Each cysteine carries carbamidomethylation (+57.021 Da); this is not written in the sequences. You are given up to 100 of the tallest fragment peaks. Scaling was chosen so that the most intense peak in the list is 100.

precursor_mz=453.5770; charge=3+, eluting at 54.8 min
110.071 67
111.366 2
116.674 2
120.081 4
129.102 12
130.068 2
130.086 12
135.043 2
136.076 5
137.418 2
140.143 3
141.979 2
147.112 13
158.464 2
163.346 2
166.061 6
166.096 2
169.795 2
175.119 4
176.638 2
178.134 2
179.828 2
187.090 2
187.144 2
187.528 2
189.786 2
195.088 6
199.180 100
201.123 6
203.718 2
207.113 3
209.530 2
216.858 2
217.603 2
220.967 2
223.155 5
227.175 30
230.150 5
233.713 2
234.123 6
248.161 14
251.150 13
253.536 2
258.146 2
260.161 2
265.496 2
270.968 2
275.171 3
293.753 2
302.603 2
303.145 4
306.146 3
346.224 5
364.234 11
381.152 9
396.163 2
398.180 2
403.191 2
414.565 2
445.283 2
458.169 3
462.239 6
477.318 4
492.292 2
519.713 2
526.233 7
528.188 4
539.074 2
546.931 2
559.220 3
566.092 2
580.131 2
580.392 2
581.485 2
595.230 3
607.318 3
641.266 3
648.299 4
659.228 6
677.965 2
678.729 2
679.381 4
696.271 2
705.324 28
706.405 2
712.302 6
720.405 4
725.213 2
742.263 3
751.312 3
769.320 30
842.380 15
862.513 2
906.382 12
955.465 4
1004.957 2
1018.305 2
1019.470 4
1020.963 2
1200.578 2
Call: LLLLHGADM(ox)MTK (low, 55%); or LLLLHGADMM(ox)TK (low, 40%)
Localization is not certain.
Protein match: Ankyrin repeat domain-containing protein 2 (ANKRD2, Q9GZV1)
Location: 298-309
Protein's organism: Homo sapiens
Marked peaks, assuming the first:
- y1, 147.112
- y2, 248.161
- y4, 526.233
- y5, 641.266
- y6, 712.302
- y7, 769.320
- y8, 906.382
- y9, 1019.470
- b2, 227.175
- y1-H2O, 129.102
- y1-NH3, 130.086
- y2-H2O, 230.150
- y4-CH4SO, 462.239
- y6-CH4SO, 648.299
- y7-CH4SO, 705.324
- y7-H2O, 751.312
- y8-CH4SO, 842.380
- y9-CH4SO, 955.465
- a2, 199.180
- internal-HG, 195.088
- internal-LH-CO, 223.155
- internal-LH, 251.150
- internal-LLH, 364.234
- internal-HGAD, 381.152
- internal-LLLH, 477.318
- imm. H, 110.071

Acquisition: The sample is from Homo sapiens. Sample conditions: clinical group: histologically normal; time: adult; material: heart; extract: basic reversed-phase peptide fractionation; method: basic reversed-phase fractionation, LTQ Orbitrap Elite; fraction: 06. Digestion was done with trypsin. Ion dissociation was performed by HCD.